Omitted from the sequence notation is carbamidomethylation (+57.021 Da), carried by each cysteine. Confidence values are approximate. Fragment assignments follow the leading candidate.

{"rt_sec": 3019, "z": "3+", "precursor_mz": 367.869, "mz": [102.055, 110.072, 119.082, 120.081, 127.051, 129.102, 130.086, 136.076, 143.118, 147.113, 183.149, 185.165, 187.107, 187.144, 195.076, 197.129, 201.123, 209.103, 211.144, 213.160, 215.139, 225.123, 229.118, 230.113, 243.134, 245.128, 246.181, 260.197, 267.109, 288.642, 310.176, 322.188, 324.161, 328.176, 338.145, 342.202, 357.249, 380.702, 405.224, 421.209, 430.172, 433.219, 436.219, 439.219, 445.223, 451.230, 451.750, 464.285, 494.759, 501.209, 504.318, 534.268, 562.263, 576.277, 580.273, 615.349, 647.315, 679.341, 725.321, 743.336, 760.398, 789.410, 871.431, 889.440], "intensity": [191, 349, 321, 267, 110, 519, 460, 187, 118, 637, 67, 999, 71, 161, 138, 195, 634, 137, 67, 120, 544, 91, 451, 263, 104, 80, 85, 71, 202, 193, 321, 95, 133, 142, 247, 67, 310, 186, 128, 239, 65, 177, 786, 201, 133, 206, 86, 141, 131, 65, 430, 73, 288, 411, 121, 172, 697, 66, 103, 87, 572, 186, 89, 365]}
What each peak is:
147.11  y1
310.18  y2
439.22  y3
576.28  y4
288.64  y4²⁺
647.32  y5
324.16  y5²⁺
760.40  y6
380.70  y6²⁺
889.44  y7
445.22  y7²⁺
494.76  y8²⁺
213.16  b2
342.20  b3
129.10  y1-H2O
130.09  y1-NH3
421.21  y3-H2O
871.43  y7-H2O
436.22  y7-H2O²⁺
185.17  a2
201.12  VE-CO internal
209.10  AH internal
215.14  EL-CO internal
225.12  EL-H2O internal
229.12  VE internal
243.13  EL internal
267.11  HQ(deam) internal
322.19  LAH internal
338.15  AHQ(deam) internal
430.17  HQ(deam)Y internal
451.23  ELAH internal
501.21  AHQ(deam)Y internal
102.06  Imm-E
110.07  Imm-H
136.08  Imm-Y
Ranking:
  LVELAHQ(deam)YK	99%
Residues the ladder does not order: none

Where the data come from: The sample was taken from Homo sapiens. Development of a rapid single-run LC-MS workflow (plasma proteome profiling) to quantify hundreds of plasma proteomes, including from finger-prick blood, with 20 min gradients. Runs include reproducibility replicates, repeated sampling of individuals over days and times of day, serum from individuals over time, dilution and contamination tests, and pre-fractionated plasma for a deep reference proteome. Proteins were cut into peptides with trypsin. Fragmentation: HCD.